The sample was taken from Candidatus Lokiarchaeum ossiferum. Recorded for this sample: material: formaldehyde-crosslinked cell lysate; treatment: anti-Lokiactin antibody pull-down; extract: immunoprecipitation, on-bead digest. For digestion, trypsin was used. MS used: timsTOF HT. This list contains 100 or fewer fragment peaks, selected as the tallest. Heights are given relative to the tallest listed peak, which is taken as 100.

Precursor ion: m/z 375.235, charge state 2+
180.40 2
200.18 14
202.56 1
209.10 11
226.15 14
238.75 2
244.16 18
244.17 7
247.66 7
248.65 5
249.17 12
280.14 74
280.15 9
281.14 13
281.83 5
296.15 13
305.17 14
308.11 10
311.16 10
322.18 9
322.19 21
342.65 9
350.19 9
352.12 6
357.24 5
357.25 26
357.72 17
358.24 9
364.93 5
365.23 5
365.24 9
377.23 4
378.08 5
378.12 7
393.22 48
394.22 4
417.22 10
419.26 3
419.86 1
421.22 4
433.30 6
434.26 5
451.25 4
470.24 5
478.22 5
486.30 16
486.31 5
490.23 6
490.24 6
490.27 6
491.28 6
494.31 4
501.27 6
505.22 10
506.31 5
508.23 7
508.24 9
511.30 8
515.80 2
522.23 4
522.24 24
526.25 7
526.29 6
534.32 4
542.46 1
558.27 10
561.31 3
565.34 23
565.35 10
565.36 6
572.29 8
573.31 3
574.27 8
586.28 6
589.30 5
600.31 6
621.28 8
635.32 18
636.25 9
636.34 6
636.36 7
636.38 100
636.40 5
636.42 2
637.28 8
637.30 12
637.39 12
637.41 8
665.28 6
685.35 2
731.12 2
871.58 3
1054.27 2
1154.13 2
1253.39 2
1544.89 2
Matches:
1. IAAHLPK: 95%
Modified residues: none
Formula: C35H60N10O8
Monoisotopic mass: 748.4596 Da
Bonds covered: 5 of 6
Protein's organism: Candidatus Lokiarchaeum
Order not shown by the fragments: P6-K7
Ion assignments: y6 = 636.38; b4 = 393.22; y3 = 357.25; y5 = 565.34; int AHL = 322.19; y2 = 244.17; y4++ = 247.66; b5 = 506.31; y4 = 494.31